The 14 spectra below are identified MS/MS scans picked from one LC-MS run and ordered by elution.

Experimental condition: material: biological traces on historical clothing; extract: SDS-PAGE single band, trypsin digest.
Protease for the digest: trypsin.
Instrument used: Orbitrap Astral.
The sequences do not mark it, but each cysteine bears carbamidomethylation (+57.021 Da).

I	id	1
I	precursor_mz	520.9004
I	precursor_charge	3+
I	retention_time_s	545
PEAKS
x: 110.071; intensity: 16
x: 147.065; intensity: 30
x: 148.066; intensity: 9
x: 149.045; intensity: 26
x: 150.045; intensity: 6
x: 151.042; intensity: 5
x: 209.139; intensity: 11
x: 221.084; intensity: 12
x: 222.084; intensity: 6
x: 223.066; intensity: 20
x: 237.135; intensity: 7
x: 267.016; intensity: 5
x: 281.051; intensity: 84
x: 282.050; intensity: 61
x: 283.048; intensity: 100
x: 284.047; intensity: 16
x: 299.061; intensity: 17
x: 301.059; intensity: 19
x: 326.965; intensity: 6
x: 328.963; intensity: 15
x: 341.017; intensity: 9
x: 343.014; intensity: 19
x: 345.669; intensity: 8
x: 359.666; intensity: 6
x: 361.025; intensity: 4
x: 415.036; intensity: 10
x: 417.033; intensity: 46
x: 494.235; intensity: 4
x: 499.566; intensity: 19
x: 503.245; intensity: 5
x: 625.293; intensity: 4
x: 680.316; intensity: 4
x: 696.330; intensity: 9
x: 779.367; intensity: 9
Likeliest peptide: HVEGASHM(ox)AEGYTR
ID confidence: 0.90
Competing matches: none close
Annotation: [(499.566, "parent-CH4SO^3"), (110.071, "H immonium"), (209.139, "a2"), (779.367, "y7-CH4SO"), (696.330, "y6"), (237.135, "b2"), (359.666, "b7^2"), (625.293, "y5"), (494.235, "b5")]

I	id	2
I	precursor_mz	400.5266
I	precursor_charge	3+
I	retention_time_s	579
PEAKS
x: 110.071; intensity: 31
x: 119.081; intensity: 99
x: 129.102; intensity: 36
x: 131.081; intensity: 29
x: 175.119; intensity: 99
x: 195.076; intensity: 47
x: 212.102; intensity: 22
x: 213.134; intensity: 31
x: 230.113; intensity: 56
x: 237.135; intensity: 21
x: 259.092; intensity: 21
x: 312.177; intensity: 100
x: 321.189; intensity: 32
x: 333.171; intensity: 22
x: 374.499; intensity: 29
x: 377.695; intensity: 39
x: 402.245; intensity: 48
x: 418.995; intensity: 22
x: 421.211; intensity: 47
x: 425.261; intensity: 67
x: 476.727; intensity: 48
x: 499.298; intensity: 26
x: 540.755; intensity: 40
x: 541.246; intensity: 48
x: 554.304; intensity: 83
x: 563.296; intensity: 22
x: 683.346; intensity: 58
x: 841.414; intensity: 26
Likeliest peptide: TQESAEEIHR
ID confidence: 0.99
Competing matches: none close
Annotation: [(312.177, "y2"), (175.119, "y1"), (554.304, "y4"), (425.261, "y3"), (683.346, "y5"), (230.113, "b2"), (476.727, "y8-H2O^2"), (541.246, "y9-NH3^2"), (421.211, "y7^2"), (540.755, "y9-H2O^2"), (377.695, "y6^2"), (110.071, "H immonium"), (213.134, "y3^2"), (841.414, "y7"), (333.171, "y5-H2O^2"), (212.102, "b2-H2O"), (259.092, "int. EE")]

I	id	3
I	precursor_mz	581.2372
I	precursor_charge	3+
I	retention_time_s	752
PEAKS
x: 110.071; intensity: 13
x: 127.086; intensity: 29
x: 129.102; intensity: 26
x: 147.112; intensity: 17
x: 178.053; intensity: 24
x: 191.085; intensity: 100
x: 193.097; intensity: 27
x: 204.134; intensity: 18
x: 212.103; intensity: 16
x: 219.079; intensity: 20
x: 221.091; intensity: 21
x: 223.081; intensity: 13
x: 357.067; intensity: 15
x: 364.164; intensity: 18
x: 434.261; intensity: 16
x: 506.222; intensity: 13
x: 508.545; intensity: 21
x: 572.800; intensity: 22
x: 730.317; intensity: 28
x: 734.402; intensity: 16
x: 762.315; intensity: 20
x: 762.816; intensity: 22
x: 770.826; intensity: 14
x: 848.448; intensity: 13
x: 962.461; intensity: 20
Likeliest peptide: M(ox)APNDGEHTYM(ox)VCGK
ID confidence: 0.90
Competing matches: none close
Annotation: [(191.085, "a2"), (730.317, "y13-CH4SO^2"), (129.102, "y1-H2O"), (762.816, "y13^2 isotope"), (508.545, "y13^3"), (219.079, "b2"), (762.315, "y13^2"), (364.164, "y3"), (204.134, "y2"), (147.112, "y1"), (110.071, "H immonium"), (506.222, "y8^2")]

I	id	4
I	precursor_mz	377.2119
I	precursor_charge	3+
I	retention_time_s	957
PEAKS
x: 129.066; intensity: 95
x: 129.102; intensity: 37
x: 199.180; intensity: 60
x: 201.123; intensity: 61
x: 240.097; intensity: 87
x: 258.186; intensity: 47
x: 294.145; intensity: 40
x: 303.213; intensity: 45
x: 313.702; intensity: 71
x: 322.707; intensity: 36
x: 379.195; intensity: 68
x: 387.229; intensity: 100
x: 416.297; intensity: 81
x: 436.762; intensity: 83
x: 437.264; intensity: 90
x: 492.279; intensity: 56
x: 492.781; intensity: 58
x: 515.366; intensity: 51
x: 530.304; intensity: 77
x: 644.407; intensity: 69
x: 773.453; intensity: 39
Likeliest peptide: EQVEEVLKR
ID confidence: 0.99
Competing matches: none close
Annotation: [(387.229, "y6^2"), (437.264, "y7^2 isotope"), (240.097, "b2-H2O"), (436.762, "y7^2"), (416.297, "y3"), (313.702, "y5-H2O^2"), (644.407, "y5"), (492.781, "y8-NH3^2 isotope"), (492.279, "y8-NH3^2"), (515.366, "y4"), (258.186, "y4^2"), (303.213, "y2"), (773.453, "y6"), (322.707, "y5^2")]

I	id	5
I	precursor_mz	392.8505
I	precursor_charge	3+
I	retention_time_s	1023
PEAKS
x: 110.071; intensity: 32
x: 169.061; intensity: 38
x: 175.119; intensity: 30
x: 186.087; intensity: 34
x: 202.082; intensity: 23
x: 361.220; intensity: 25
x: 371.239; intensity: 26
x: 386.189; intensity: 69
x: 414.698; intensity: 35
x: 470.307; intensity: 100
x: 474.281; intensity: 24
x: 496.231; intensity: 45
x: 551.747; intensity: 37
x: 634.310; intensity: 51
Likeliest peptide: GQYGHCWIR
ID confidence: 0.99
Competing matches: none close
Annotation: [(386.189, "y5^2"), (634.310, "y4"), (496.231, "y7^2"), (169.061, "b2-NH3"), (551.747, "y8-NH3^2"), (414.698, "y6^2"), (186.087, "b2"), (110.071, "H immonium"), (175.119, "y1"), (474.281, "y3")]

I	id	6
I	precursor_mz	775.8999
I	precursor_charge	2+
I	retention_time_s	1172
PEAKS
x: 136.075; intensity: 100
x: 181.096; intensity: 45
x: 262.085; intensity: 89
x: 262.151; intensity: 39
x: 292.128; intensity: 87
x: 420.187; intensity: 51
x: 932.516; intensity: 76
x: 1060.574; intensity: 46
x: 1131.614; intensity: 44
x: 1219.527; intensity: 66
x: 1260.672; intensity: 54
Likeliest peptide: YQQAQSQLTGALSR
ID confidence: 0.90
Competing matches: none close
Annotation: [(136.075, "Y immonium"), (292.128, "b2"), (932.516, "y9"), (420.187, "b3"), (1060.574, "y10"), (1131.614, "y11"), (262.151, "y2")]

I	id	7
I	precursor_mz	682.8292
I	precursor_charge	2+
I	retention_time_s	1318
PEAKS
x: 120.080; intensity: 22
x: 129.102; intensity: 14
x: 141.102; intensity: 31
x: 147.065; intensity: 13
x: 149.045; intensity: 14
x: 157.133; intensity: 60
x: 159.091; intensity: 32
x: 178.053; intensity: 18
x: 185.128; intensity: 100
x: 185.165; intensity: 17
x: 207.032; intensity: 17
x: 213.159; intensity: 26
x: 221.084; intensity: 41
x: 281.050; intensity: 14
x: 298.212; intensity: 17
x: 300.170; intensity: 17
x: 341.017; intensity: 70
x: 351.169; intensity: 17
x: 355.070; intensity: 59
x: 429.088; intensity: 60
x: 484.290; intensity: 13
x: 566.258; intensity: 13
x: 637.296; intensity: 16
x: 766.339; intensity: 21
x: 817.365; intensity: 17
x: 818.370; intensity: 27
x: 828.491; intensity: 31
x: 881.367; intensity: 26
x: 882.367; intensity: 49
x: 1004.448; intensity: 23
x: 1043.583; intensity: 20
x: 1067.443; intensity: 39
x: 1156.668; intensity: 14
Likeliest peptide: AIIWDEASQGM(ox)K
ID confidence: 0.99
Competing matches: none close
Annotation: [(185.128, "b2"), (157.133, "a2"), (1067.443, "y9"), (159.091, "W immonium"), (881.367, "y8"), (766.339, "y7"), (817.365, "y8-CH4SO"), (298.212, "b3"), (351.169, "y3"), (637.296, "y6"), (129.102, "y1-H2O"), (484.290, "b4"), (566.258, "y5")]

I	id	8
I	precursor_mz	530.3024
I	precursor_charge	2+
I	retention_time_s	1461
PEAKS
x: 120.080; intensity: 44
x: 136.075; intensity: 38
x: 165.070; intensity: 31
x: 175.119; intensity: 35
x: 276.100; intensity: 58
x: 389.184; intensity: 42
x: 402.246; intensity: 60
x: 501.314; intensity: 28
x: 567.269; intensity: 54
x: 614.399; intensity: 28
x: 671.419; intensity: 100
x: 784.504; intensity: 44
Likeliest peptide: M(ox)QLGIVGLGR
ID confidence: 0.99
Competing matches: none close
Annotation: [(671.419, "y7"), (402.246, "y4"), (276.100, "b2"), (784.504, "y8"), (389.184, "b3"), (175.119, "y1"), (614.399, "y6"), (501.314, "y5")]

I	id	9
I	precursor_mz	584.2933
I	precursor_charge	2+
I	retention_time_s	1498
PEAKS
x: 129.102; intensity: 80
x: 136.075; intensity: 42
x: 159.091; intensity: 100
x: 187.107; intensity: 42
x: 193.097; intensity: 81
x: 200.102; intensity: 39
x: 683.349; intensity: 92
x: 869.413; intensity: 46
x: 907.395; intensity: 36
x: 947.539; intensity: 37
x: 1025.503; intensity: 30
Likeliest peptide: AAGVADPTRYF
ID confidence: 0.90
Competing matches: none close
Annotation: [(683.349, "b8"), (869.413, "y7"), (136.075, "Y immonium"), (200.102, "b3"), (1025.503, "y9")]

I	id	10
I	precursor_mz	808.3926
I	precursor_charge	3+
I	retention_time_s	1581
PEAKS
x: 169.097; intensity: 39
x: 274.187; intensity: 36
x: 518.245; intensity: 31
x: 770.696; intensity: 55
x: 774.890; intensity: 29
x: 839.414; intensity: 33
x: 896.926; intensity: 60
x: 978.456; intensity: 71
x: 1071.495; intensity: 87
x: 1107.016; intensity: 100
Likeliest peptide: IPAWYDEAGQVYVGRDEAEVR
ID confidence: 0.90
Competing matches: none close
Annotation: [(1107.016, "y19^2"), (1071.495, "y18^2"), (978.456, "y17^2"), (896.926, "y16^2"), (770.696, "y20^3"), (169.097, "int. PA"), (274.187, "y2"), (839.414, "y15^2"), (774.890, "y14^2")]

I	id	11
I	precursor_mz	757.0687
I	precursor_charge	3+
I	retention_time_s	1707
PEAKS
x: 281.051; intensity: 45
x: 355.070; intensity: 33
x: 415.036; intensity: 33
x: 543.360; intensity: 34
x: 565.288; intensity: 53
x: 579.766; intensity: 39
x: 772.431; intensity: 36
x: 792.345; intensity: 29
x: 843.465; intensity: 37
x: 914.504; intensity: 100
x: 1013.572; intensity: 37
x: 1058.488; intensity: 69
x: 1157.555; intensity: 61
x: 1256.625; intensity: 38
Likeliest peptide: YIGGHSDLTGGVVVAANDALLAR
ID confidence: 0.90
Competing matches: none close
Annotation: [(914.504, "y9"), (1058.488, "b11"), (1157.555, "b12"), (1256.625, "b13"), (843.465, "y8"), (1013.572, "y10"), (772.431, "y7"), (543.360, "y5")]

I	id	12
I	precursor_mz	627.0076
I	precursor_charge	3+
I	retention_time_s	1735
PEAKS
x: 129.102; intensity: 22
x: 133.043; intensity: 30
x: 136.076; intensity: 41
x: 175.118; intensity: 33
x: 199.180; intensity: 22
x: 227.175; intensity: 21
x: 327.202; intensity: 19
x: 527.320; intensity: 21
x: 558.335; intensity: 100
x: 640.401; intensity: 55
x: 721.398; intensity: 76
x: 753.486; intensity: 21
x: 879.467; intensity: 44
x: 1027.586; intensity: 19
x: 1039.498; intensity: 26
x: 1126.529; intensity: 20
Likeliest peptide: DKGLILLSCGTYGNVLR
ID confidence: 0.99
Competing matches: none close
Annotation: [(558.335, "y5"), (721.398, "y6"), (640.401, "b6"), (879.467, "y8"), (136.076, "Y immonium"), (175.118, "y1"), (133.043, "C(cam) immonium"), (1039.498, "y9"), (199.180, "int. LI-CO"), (227.175, "int. LI"), (753.486, "b7"), (527.320, "b5"), (1126.529, "y10"), (327.202, "int. NVL")]

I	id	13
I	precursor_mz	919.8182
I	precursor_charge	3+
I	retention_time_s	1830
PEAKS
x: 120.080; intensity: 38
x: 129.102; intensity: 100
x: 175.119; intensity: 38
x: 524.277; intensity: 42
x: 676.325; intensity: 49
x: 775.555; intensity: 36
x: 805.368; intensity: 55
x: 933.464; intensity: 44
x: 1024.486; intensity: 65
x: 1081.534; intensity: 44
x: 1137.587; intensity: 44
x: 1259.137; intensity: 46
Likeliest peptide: KLIELLEESGIDELEIKEGEESVR
ID confidence: 0.90
Competing matches: none close
Annotation: [(1024.486, "y18^2"), (805.368, "y7"), (676.325, "y6"), (933.464, "y8"), (175.119, "y1")]

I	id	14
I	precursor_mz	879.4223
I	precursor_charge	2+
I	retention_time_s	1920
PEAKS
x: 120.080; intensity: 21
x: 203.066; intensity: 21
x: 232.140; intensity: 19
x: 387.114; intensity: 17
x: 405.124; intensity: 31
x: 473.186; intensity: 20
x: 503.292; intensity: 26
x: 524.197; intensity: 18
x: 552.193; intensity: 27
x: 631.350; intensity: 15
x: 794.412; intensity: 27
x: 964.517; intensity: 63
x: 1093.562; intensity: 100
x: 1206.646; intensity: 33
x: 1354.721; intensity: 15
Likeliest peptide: SDSDFIEGLYQSALGR
ID confidence: 0.99
Competing matches: none close
Annotation: [(1093.562, "y10"), (964.517, "y9"), (1206.646, "y11"), (405.124, "b4"), (794.412, "y7"), (552.193, "b5"), (503.292, "y5"), (120.080, "F immonium"), (203.066, "b2"), (232.140, "y2"), (524.197, "a5"), (387.114, "b4-H2O"), (631.350, "y6")]